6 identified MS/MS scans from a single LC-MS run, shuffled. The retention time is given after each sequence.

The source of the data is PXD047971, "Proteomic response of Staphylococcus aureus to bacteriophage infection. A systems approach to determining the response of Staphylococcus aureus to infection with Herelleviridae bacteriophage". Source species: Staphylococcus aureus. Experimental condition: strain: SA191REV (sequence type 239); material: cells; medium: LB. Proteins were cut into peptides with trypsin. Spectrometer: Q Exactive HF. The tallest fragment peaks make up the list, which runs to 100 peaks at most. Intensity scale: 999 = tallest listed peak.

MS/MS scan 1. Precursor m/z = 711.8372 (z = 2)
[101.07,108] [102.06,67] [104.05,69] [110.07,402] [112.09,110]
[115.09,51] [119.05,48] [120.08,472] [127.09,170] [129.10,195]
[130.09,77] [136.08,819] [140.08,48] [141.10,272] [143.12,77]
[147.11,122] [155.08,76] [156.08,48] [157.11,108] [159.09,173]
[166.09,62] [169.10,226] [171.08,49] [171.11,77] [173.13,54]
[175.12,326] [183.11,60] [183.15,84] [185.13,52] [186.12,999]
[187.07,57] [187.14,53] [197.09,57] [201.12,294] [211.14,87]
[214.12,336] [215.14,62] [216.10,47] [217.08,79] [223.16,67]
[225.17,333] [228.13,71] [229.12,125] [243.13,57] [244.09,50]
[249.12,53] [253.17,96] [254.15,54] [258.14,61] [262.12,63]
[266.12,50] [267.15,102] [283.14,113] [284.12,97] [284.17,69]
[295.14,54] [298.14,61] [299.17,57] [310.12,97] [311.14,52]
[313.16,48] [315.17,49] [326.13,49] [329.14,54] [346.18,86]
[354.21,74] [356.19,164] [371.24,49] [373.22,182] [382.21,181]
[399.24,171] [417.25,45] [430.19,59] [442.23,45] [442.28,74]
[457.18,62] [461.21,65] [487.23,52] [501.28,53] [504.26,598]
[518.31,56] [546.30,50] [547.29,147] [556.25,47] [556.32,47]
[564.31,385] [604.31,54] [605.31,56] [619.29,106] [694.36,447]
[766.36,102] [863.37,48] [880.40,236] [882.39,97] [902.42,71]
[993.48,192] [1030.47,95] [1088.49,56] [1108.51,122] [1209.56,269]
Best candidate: NVTDINFDMPTR (99%)
Matched peaks: a2+ 186.12, y4+ 504.26, Imm-F 120.08, b2+ 214.12, y1+ 175.12, y10+ 1209.56, y7+ 880.40, y8+ 993.48, y3+ 373.22, y3-NH3+ 356.19, y9+ 1108.51, Imm-R-NH3 112.09, y1-H2O+ 157.11, y5+ 619.29, y6+ 766.36, Imm-M 104.05, b3-NH3+ 298.14, b4+ 430.19, b2-NH3+ 197.09, y4-NH3+ 487.23, b3+ 315.17, y7-NH3+ 863.37
Elution time: 76.9 minutes

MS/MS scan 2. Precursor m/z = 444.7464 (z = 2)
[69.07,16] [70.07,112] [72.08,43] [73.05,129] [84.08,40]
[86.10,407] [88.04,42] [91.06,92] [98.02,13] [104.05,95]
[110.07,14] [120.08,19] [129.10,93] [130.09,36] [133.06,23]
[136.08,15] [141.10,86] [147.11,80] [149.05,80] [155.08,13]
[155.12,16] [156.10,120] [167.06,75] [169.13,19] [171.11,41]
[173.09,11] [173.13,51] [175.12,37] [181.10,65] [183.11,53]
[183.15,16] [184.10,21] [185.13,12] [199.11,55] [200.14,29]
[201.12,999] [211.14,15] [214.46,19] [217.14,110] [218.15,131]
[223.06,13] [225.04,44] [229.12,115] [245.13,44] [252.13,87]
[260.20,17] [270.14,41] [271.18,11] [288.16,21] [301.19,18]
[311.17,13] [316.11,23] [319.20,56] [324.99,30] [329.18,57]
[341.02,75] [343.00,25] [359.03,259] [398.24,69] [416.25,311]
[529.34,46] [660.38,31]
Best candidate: DIMLPTAK (99%)
Matched peaks: a2+ 201.12, Imm-L/I 86.10, y4+ 416.25, y2+ 218.15, b2+ 229.12, Imm-P 70.07, int(IM-CO) 217.14, Imm-M 104.05, y1-H2O+ 129.10, int(PTA-H2O) 252.13, y1+ 147.11, y4-H2O+ 398.24, int(PT-H2O) 181.10, y3+ 319.20, int(PT) 199.11, y5+ 529.34, int(IM) 245.13, a1+ 88.04, int(PTA) 270.14, int(PT-CO) 171.11, Imm-K-NH3 84.08, y1-NH3+ 130.09, y6+ 660.38, y2-H2O+ 200.14, y3-H2O+ 301.19, int(LP-CO) 183.15, int(LP) 211.14, int(TA-H2O) 155.08, int(TA) 173.09
Elution time: 65.4 minutes

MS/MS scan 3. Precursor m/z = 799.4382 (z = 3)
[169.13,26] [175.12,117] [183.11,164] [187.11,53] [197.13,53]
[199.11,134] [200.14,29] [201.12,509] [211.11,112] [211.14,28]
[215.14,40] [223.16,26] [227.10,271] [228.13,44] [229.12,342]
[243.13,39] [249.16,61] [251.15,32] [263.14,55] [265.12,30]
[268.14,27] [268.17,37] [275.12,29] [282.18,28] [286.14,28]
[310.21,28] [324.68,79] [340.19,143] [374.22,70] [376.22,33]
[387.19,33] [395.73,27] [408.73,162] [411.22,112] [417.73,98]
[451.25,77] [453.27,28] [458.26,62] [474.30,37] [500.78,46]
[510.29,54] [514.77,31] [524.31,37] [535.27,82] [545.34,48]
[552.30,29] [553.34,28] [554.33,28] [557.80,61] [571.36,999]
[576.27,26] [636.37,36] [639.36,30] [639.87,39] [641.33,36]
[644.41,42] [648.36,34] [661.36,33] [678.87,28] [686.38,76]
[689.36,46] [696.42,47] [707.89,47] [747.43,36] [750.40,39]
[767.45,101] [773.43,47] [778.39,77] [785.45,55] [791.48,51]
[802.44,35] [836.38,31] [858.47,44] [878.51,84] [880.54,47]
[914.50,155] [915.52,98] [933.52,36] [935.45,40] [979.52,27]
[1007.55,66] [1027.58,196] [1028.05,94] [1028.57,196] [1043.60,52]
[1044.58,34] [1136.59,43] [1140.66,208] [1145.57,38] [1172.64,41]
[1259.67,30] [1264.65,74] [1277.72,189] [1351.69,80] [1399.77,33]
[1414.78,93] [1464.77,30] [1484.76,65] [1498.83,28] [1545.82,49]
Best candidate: EVLPEIAVMHHLIEVDPVLSR (99%)
Matched peaks: y5+ 571.36, a2+ 201.12, b2+ 229.12, int(PE) 227.10, y10+ 1140.66, y9+ 1027.58, y11+ 1277.72, y8+ 914.50, int(LPE) 340.19, int(PE-CO) 199.11, y1+ 175.12, int(PEIA) 411.22, b2-H2O+ 211.11, y18++ 1028.05, y12+ 1414.78, y6+ 686.38, y7+ 785.45, int(PEIAV) 510.29, int(PV) 197.13, y13+ 1545.82, y12++ 707.89, y15++ 858.47, int(EI-CO) 215.14, int(EI) 243.13, y11++ M+1 639.87, y4+ 474.30, int(PEIAVM) 641.33, int(HL) 251.15, y11++ 639.36, int(HH) 275.12, y5-NH3+ 554.33, int(VLP) 310.21, int(LPEI) 453.27, y5-H2O+ 553.34, int(LP) 211.14, y17++ 979.52, int(PV-CO) 169.13, int(HL-CO) 223.16
Elution time: 105.7 minutes

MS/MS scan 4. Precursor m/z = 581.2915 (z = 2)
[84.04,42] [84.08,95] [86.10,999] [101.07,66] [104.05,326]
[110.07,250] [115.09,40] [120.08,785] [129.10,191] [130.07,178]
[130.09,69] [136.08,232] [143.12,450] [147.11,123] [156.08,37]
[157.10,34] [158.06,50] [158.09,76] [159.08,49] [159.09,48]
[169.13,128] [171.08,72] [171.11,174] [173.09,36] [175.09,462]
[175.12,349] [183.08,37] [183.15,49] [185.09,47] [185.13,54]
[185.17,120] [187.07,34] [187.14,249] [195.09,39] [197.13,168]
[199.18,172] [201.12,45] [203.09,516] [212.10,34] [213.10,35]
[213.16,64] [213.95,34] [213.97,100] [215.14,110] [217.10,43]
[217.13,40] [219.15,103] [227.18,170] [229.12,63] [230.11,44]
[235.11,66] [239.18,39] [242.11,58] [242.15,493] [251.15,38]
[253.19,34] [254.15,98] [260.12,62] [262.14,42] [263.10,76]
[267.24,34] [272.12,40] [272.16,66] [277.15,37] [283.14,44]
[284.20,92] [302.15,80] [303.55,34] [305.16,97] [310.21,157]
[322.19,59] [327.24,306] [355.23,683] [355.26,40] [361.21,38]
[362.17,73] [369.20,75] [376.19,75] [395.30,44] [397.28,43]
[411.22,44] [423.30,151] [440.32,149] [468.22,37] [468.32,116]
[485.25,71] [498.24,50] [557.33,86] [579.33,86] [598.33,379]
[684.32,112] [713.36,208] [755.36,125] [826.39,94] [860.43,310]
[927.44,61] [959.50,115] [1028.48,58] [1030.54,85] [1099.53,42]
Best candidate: MAVFDLYFR (99%)
Matched peaks: Imm-L/I 86.10, Imm-F 120.08, b2+ 203.09, a2+ 175.09, y4+ 598.33, y1+ 175.12, Imm-M 104.05, y6+ 860.43, Imm-Y 136.08, y5+ 713.36, y7+ 959.50, y2-NH3+ 305.16, y8+ 1030.54, b3+ 302.15, y1-NH3+ 158.09, int(FDL) 376.19, int(VFD) 362.17, y3+ 485.25, y2+ 322.19, y3-NH3+ 468.22
Probably co-isolated: GITITSAATTAAWEGHR [z=3] - b2+ 171.11, b3+ 272.16, y3+ 369.20, y4+ 498.24, y5+ 684.32, y6+ 755.36, y7+ 826.39, y8+ 927.44, y9+ 1028.48, y10+ 1099.53
Elution time: 101.9 minutes

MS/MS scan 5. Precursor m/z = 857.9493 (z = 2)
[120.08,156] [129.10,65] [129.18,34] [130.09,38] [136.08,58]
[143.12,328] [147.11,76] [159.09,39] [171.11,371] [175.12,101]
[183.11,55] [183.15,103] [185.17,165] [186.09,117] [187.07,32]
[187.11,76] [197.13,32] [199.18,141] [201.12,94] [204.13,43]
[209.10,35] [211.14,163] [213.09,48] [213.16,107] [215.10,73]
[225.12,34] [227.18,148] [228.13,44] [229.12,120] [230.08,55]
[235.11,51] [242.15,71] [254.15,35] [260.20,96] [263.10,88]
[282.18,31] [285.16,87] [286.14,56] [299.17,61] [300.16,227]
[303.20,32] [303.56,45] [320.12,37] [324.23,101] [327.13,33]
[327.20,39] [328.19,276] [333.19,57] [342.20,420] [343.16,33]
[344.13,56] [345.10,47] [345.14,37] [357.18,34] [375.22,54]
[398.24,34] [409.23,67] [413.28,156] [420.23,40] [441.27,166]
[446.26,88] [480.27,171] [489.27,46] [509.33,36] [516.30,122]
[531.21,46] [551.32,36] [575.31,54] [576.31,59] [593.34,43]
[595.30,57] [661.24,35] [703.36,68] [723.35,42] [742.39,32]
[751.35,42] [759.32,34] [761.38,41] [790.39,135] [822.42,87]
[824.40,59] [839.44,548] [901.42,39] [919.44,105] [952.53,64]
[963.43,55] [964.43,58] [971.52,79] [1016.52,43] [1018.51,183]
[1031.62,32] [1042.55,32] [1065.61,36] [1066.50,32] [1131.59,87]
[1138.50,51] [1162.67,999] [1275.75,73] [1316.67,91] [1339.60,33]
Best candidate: GLEVGQIVESGAEADIK (99%)
Matched peaks: int(LEV) 342.20, b2+ 171.11, a2+ 143.12, b3+ 300.16, y10+ 1018.51, y8+ 790.39, y9+ 919.44, y2+ 260.20, y13+ 1316.67, y4+ 446.26, y11+ 1131.59, int(VGQ) 285.16, y1+ 147.11, y7+ 703.36, y1-H2O+ 129.10, int(GQI) 299.17, int(EVG) 286.14, y3+ 375.22, y5+ 575.31, y9-H2O+ 901.42, y1-NH3+ 130.09, int(ESGA) 345.14, int(VGQI) 398.24
Probably co-isolated: VLNDDFGLVEGLMTTIHAYTGDQNTQDAPHR [z=4] - y1+ 175.12, b2+ 213.16, b3+ 327.20, y3+ 409.23, y4+ 480.27, y5+ 595.30, y6+ 723.35, y7+ 824.40, y9+ 1066.50, y12+ 1339.60
Elution time: 119.9 minutes

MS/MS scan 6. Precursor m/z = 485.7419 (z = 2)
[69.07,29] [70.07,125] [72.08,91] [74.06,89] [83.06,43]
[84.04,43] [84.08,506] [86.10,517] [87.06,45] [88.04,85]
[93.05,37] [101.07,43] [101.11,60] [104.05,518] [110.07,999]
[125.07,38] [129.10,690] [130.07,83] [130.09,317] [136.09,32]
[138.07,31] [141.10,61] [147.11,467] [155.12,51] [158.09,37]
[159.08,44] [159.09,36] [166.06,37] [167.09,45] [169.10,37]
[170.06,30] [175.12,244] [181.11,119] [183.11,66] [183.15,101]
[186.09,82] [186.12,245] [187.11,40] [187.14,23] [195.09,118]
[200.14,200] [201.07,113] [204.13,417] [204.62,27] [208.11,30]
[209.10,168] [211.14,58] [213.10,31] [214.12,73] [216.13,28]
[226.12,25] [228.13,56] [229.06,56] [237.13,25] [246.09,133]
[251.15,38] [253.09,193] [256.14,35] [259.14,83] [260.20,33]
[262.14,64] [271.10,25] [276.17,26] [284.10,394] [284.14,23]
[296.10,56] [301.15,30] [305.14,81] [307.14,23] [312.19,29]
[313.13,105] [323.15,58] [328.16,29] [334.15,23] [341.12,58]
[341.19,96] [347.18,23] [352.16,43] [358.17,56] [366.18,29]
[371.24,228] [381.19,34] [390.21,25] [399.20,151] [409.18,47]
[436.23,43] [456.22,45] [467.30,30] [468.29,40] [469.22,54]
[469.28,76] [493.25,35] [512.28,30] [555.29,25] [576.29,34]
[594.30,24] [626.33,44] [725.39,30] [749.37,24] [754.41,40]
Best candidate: MNVNIHDK (99%)
Matched peaks: Imm-H 110.07, y1-H2O+ 129.10, Imm-M 104.05, Imm-L/I 86.10, Imm-K-NH3 84.08, y1+ 147.11, y1-NH3+ 130.09, y3+ 399.20, b2+ 246.09, Imm-V 72.08, Imm-D 88.04, y2+ 262.14, Imm-K 101.11, b2-NH3+ 229.06, Imm-N 87.06, y5+ 626.33, y3-H2O+ 381.19, y4+ 512.28, y6+ 725.39, int(IHD) 366.18, int(NVN) 328.16
Elution time: 38.6 minutes